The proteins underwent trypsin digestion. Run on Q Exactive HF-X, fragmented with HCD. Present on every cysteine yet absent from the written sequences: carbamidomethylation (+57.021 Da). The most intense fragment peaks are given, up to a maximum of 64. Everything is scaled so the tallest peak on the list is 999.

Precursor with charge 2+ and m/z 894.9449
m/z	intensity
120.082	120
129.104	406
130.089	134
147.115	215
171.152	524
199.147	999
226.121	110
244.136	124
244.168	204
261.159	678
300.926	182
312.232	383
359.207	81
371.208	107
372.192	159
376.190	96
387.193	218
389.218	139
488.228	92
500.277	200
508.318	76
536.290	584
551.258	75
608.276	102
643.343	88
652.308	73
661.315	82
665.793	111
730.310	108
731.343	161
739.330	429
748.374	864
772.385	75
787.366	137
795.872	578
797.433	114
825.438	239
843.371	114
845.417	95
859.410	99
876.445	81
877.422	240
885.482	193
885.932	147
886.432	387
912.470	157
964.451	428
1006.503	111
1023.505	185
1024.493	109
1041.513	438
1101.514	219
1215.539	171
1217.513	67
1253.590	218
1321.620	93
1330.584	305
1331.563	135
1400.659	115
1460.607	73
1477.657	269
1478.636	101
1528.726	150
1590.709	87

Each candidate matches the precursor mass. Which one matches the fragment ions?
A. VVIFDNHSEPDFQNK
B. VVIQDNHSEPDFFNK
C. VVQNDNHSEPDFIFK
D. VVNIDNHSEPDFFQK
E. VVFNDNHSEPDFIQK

Answer A: VVIFDNHSEPDFQNK. In terms of matched b and y ions, the counts are 23 for A, 9 for B, 4 for C, 4 for D and 5 for E.

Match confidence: near certain
Interpreted peaks:
120.08 imm F
129.10 y1-H2O
130.09 y1-NH3
147.12 y1
171.15 a2
199.15 b2
244.14 y2-NH3
261.16 y2
312.23 b3
371.21 y3-H2O
372.19 y3-NH3
376.19 internal IFD
389.22 y3
536.29 y4
551.26 y9^2+
608.28 y10^2+
665.79 y11^2+
731.34 y6-NH3
739.33 y12^2+
748.37 y6
787.37 y13-NH3^2+
795.87 y13^2+
825.44 b7
845.42 y14^2+
859.41 y7-H2O
877.42 y7
885.93 precursor-H2O^2+
886.43 precursor-NH3^2+
912.47 b8
964.45 y8
1023.51 b9-H2O
1024.49 b9-NH3
1041.51 b9
1101.51 y9
1253.59 b11
1330.58 y11
1400.66 b12
1477.66 y12
1528.73 b13